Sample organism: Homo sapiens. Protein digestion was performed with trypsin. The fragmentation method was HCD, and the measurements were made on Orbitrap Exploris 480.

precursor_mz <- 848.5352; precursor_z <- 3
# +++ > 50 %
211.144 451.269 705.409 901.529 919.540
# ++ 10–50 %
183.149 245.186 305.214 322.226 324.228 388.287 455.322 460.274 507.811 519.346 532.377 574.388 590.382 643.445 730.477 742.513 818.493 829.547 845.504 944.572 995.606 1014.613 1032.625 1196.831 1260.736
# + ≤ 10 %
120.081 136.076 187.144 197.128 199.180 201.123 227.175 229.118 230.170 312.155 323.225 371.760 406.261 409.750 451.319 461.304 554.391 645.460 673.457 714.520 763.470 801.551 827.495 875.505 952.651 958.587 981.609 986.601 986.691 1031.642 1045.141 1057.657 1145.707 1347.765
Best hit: [TMTpro]-TLADLTLLDSPIK[TMTpro]VPLLL
P(correct): 99%
Other candidates: none
Modified residues: a TMTpro tag on the N-terminus and a TMTpro tag on K13
Source protein: Apolipoprotein B-100 (APOB, P04114)
Species: Homo sapiens
Precursor neutral mass: 2542.584 Da
Residues whose order the peaks leave open: P11-I12, P15-L16
What each peak is: internal PI-CO at 183.149; internal VP at 197.128; internal DL-CO at 201.123; internal PI at 211.144; y2-H2O at 227.175; internal DL at 229.118; y2 at 245.186; intact tag at 305.214; internal PLL at 324.228; b1 at 406.261; y4 at 455.322; b2 at 519.346; internal K[TMTpro]V at 532.377; y5 at 554.391; b3 at 590.382; internal PIK[TMTpro] at 643.445; internal IK[TMTpro]V at 645.460; b4 at 705.409; internal SPIK[TMTpro] at 730.477; internal PIK[TMTpro]V at 742.513; b5 at 818.493; b6-H2O at 901.529; b6 at 919.540; internal PIK[TMTpro]VPL at 952.651; b13-H2O 2+ at 986.601; y6 at 986.691; b13 2+ at 995.606; b7-H2O at 1014.613; b7 at 1032.625; b14 2+ at 1045.141; b8 at 1145.707; y8 at 1196.831; b9 at 1260.736; b10 at 1347.765